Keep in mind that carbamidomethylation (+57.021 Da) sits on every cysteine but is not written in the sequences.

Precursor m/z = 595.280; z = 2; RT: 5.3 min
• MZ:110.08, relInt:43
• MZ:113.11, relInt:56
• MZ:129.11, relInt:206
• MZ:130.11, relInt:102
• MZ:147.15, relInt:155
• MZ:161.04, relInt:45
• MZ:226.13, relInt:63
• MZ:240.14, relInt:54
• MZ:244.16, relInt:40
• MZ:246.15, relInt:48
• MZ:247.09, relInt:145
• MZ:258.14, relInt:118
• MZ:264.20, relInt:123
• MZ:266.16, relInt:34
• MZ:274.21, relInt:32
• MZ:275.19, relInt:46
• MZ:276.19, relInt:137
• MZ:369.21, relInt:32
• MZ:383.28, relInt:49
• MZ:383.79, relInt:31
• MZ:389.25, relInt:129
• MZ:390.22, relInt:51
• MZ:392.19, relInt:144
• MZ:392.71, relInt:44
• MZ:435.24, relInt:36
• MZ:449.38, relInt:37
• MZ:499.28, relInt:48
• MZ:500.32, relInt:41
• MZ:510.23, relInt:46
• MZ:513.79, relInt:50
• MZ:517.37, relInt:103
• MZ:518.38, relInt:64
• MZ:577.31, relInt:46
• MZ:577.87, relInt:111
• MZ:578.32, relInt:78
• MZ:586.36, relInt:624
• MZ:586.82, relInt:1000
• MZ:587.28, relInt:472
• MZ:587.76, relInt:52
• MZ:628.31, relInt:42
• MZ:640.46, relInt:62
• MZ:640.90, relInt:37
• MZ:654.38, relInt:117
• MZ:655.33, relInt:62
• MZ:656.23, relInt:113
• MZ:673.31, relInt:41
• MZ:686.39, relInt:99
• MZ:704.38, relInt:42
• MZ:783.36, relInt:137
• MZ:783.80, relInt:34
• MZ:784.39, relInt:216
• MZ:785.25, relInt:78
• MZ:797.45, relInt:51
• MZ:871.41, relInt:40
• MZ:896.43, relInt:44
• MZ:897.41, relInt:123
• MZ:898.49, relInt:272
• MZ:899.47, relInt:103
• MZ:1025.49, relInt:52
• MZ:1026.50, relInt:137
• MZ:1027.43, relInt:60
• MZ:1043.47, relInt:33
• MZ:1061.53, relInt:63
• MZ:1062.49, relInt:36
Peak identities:
m/z 110.08: H immonium
m/z 129.11: y1-H2O
m/z 147.15: y1
m/z 258.14: y2-H2O
m/z 264.20: a2
m/z 274.21: b2-H2O
m/z 275.19: b2-NH3
m/z 276.19: y2
m/z 389.25: y3
m/z 392.19: y6++ or b6-H2O++
m/z 499.28: y4-H2O
m/z 517.37: y4
m/z 586.36: parent-H2O++
m/z 654.38: y5
m/z 656.23: b5-NH3
m/z 673.31: b5
m/z 783.36: y6 or b6-H2O
m/z 784.39: b6-NH3
m/z 785.25: b6-NH3 iso1
m/z 896.43: b7-H2O
m/z 897.41: b7-NH3
m/z 898.49: y7
m/z 899.47: y7 iso1
m/z 1025.49: b8-H2O
m/z 1026.50: b8-NH3
m/z 1027.43: b8-NH3 iso1
m/z 1061.53: y8
m/z 1062.49: y8 iso1
Sequence: QYDEHQIEK (near certain)
Mods: none; Elemental formula: C51H76N14O19; Calculated monoisotopic mass: 1188.5411 Da; Matched intensity: 51%; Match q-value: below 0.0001; Precursor neutral mass: 1188.545 Da; Order not shown by the fragments: D3-E4

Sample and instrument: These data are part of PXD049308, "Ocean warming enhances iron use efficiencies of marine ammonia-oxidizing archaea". Biological source: Nitrosopumilus maritimus SCM1. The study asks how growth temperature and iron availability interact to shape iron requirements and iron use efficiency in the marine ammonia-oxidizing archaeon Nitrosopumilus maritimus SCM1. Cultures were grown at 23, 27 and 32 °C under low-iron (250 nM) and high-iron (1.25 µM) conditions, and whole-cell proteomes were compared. Sample conditions: strain: SCM1; material: whole cells; medium: trace metal clean medium with 1 mM ammonia. Protease for the digest: trypsin. Spectra were acquired on Orbitrap Fusion. Low-resolution MS/MS; allow 0.5 m/z on fragment masses.